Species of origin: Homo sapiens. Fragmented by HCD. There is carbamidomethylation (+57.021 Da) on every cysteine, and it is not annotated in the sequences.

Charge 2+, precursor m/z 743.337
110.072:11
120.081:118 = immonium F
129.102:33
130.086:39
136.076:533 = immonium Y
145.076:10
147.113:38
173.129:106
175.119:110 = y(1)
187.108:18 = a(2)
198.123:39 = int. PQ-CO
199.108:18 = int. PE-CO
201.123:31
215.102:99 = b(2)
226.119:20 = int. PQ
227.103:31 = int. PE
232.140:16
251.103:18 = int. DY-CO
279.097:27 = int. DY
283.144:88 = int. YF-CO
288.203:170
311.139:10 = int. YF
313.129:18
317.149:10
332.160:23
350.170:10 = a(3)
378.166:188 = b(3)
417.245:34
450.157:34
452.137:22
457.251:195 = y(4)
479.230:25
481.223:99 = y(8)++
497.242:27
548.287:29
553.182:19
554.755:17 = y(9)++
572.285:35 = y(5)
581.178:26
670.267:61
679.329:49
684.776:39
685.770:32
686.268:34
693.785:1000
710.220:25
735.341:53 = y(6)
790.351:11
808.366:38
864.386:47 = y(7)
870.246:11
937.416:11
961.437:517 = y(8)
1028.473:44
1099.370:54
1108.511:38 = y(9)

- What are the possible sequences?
  VDYFPEYDGPQR
Chance of being right: 0.99
Alternatives: none